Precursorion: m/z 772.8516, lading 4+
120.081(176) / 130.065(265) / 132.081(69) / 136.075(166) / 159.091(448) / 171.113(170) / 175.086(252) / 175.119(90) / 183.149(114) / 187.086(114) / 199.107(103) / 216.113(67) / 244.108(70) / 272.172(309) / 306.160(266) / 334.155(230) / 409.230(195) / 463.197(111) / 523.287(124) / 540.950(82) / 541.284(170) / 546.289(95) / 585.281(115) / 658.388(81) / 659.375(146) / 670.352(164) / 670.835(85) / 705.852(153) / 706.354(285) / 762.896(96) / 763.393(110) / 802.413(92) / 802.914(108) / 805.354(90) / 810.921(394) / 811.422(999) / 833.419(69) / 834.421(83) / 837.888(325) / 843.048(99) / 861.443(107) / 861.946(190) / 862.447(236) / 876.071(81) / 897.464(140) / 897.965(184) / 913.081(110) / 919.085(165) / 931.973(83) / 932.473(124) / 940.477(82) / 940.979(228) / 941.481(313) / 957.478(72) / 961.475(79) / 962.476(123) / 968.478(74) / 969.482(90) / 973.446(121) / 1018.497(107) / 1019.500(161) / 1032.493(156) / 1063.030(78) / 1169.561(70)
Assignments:
120.08 F immonium
136.08 Y immonium
159.09 W immonium
175.12 y1
306.16 a2
334.16 b2
463.20 b3
585.28 y10++
658.39 y5
805.35 y22+++
837.89 y15++
843.05 y23+++
876.07 y24+++
919.09 y25+++
973.45 y18++
1032.49 y9
1169.56 y10
Possible identities:
  FWEVISDEHGVDPTGSYHGDSDLQLER 90%
PTMs: none | Calculated monoisotopic mass: 3087.3846 Da | Matched intensity: 27% | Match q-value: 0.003 | Precursor neutral mass: 3087.377 Da | Residues the ladder does not order: F1-W2, S6-H9, G10-D12, P13-Y17, G19-D22, L23-E26

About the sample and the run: Sample details: organism: Aurantiochytrium limacinum; strain: ATCC MYA-1381. Digestion enzyme: trypsin. These are HCD spectra acquired on Orbitrap Fusion Lumos.